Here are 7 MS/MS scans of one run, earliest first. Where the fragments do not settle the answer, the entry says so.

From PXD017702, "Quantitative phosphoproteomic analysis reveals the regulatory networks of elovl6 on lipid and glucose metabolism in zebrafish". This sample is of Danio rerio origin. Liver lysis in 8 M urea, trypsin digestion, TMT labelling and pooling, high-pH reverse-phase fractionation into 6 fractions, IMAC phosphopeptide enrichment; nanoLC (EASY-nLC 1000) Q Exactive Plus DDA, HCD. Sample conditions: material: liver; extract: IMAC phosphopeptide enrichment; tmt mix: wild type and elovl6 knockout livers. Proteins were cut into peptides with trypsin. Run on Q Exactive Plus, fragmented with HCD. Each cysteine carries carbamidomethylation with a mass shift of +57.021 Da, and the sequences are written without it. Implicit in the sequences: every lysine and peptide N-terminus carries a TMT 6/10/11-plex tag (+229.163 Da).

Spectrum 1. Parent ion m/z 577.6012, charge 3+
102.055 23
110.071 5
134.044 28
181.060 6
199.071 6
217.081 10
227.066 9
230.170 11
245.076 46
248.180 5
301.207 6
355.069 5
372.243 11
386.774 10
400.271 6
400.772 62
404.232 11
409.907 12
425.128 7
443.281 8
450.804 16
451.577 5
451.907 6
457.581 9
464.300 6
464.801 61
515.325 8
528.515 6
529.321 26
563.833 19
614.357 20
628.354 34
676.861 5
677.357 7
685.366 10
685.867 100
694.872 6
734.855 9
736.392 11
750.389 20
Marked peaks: imm E (102.055), y1 (134.044), intact tag (230.170), y2-H2O (245.076), b1 (301.207), b2 (372.243), b4^2 (400.772), b3 (443.281), b5^2 (464.801), b6^2 (529.321), b7-H3PO4^2 (563.833), b8-H3PO4^2 (628.354), b9-H3PO4^2 (685.867), b9^2 (734.855), b10-H3PO4^2 (750.389)
What it could be:
1) AAAKQES[+79.9663]EDED, probability 99%

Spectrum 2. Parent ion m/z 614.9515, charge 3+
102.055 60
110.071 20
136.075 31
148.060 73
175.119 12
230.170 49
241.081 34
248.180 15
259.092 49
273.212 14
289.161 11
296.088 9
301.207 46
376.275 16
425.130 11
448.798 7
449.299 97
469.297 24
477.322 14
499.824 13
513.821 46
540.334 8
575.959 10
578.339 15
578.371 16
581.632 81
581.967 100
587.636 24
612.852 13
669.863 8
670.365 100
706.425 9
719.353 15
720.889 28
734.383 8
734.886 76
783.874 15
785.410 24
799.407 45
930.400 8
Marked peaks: imm E (102.055), y1 (148.060), intact tag (230.170), y2-H2O (259.092), a1 (273.212), b1 (301.207), b5^2 (449.299), b3 (469.297), b6^2 (513.821), b4 (540.334), b7^2 (578.339), b8-H3PO4^2 (612.852), b9-H3PO4^2 (670.365), b9^2 (719.353), b10-H3PO4^2 (734.886), b10^2 (783.874), b11-H3PO4^2 (799.407)
What it could be:
1) APAAKEES[+79.9663]DEEE, probability 99%

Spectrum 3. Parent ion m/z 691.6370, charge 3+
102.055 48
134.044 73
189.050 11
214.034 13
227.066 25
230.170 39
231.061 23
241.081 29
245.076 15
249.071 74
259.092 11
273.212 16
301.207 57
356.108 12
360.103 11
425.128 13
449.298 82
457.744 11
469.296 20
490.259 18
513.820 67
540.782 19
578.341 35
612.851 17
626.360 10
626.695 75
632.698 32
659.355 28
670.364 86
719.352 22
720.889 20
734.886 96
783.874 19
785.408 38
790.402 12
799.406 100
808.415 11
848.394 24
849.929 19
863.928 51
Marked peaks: imm E (102.055), y1 (134.044), int(DE-H2O) (227.066), intact tag (230.170), y2-H2O (231.061), int(EE-H2O) (241.081), int(DE) (245.076), y2 (249.071), int(EE) (259.092), a1 (273.212), b1 (301.207), y3-H2O (360.103), b5^2 (449.298), b3 (469.296), b6^2 (513.820), b7^2 (578.341), b8-H3PO4^2 (612.851), b9-H3PO4^2 (670.364), b9^2 (719.352), b10-H3PO4^2 (734.886), b10^2 (783.874), b11-H3PO4^2 (799.406), b11^2 (848.394), b12-H3PO4^2 (863.928)
What it could be:
1) APAAKEES[+79.9663]DEEEDD, probability 99%

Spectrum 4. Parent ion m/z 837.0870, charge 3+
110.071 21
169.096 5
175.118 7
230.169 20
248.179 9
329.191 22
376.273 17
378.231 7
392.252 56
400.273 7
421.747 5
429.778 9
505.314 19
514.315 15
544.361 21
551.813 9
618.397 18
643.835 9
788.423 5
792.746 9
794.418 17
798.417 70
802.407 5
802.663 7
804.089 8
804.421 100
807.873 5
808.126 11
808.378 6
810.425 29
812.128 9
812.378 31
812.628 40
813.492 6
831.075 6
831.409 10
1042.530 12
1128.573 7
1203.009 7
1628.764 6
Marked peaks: y1 (175.118), intact tag (230.169), y3 (329.191), y5^2 (392.252), b2 (400.273), b3 (514.315), precursor-H3PO4^3 (804.421), precursor-H2O^3 (831.075), precursor-NH3^3 (831.409), b8 (1042.530), b14-H3PO4 (1628.764)
What it could be:
1) GINPTNTDSNTQSS[+79.9663]PKPGR, probability 60%
2) GINPTNTDSNTQS[+79.9663]SPKPGR, probability 10%
Localization is not certain.

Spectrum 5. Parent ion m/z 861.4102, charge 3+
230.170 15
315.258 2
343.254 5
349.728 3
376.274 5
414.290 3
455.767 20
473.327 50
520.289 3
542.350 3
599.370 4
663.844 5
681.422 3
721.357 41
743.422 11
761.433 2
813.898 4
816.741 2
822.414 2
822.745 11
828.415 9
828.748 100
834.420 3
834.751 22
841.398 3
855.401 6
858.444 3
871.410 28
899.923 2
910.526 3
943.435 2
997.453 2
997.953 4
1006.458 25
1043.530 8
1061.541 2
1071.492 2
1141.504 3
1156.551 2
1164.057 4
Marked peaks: intact tag (230.170), a1 (315.258), b1 (343.254), b5^2 (349.728), y1 (376.274), b2 (414.290), b7^2 (455.767), y2 (473.327), b8^2 (520.289), b4 (542.350), y4-H3PO4 (599.370), b11^2 (663.844), b5-NH3 (681.422), b12^2 (721.357), y6-H3PO4 (743.422), b14^2 (813.898), precursor-H3PO4^3 (828.748), y6 (841.398), precursor-H2O^3 (855.401), y7-H3PO4 (858.444), b15^2 (871.410), b16^2 (899.923), b7 (910.526), b17^2 (943.435), b19-H3PO4^2 (1006.458), y9-H3PO4 (1043.530), y20-H3PO4^2 (1071.492), y9 (1141.504)
What it could be:
1) LAAGRPDESAEDGQDGSGS[+79.9663]PK, probability 98%

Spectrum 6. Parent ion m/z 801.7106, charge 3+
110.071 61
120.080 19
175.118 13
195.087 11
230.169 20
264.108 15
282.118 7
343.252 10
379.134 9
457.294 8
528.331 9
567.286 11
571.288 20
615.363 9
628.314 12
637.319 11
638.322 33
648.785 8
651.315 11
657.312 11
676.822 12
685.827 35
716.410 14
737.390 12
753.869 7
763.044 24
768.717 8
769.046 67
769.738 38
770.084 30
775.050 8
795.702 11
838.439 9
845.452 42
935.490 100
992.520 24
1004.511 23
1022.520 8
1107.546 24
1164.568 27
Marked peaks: imm H (110.071), imm F (120.080), y1 (175.118), int(GH) (195.087), intact tag (230.169), b1 (343.252), b2 (457.294), b3 (528.331), y4 (567.286), y10-H3PO4^2 (571.288), b4 (615.363), y5 (638.322), y11^2 (648.785), b10^2 (651.315), y12-H3PO4^2 (657.312), b11-H3PO4^2 (685.827), b5 (716.410), y6 (737.390), precursor-H3PO4^3 (769.046), precursor-H2O^3 (795.702), y7 (838.439), b6 (845.452), y8 (935.490), b7 (992.520), y9-H3PO4 (1004.511), b8 (1107.546), b9 (1164.568)
What it could be:
1) LNASTEFN[+0.9840]GHS[+79.9663]PTVAYQTR, probability 90%

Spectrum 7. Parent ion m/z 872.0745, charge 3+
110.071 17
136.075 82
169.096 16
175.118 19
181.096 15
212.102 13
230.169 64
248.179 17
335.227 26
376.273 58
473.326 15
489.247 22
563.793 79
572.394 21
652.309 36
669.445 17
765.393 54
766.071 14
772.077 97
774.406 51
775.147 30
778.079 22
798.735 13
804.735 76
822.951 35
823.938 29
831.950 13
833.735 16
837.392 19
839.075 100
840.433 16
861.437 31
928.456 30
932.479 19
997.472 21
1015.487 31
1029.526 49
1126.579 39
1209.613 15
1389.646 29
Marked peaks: imm Y (136.075), int(PA) (169.096), y1 (175.118), intact tag (230.169), b3 (489.247), y11^2 (563.793), b4 (652.309), b5 (765.393), y7 (774.406), precursor-H3PO4^3 (839.075), y8 (861.437), b6 (928.456), y9 (932.479), b7-H2O (997.472), b7 (1015.487), y10 (1029.526), y11 (1126.579), y12-H3PO4 (1209.613), b10-H3PO4 (1389.646)
What it could be:
1) GSDYIYSYQT[+79.9663]PPASPSNTLSR picked at isotope +1, probability 90%